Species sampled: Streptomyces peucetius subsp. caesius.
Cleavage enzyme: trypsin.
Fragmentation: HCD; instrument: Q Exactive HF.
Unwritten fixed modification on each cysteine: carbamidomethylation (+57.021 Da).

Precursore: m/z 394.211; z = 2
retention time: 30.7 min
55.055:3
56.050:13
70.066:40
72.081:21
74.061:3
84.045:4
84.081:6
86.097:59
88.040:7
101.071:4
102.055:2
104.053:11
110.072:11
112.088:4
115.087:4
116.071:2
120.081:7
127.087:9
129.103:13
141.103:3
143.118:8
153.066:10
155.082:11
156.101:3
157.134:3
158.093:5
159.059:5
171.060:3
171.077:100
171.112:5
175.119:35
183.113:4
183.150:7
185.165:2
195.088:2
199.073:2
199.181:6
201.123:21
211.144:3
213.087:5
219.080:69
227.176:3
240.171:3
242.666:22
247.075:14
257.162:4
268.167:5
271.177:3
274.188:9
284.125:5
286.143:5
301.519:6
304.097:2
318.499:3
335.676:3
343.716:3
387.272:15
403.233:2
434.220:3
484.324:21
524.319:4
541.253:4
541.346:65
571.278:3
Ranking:
1. DMGPIVR [99%]
Mods: none
Elemental formula: C33H58N10O10S
Matched intensity: 60%
Cleavages seen: 5 of 6
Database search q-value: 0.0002
Order taken from the database: D1-M2
Annotated peaks: 175.119 (y1+); 274.188 (y2+); 387.272 (y3+); 484.324 (y4+); 242.666 (y4++); 541.346 (y5+); 271.177 (y5++); 247.075 (b2+); 304.097 (b3+); 158.093 (y1-NH3+); 257.162 (y2-NH3+); 524.319 (y5-NH3+); 88.040 (a1+); 219.080 (a2+); 127.087 (GP-CO internal); 155.082 (GP internal); 183.150 (PI-CO internal); 211.144 (PI internal); 268.167 (GPI internal); 70.066 (imm. P); 72.081 (imm. V); 86.097 (imm. L/I); 104.053 (imm. M); 112.088 (imm. R-NH3)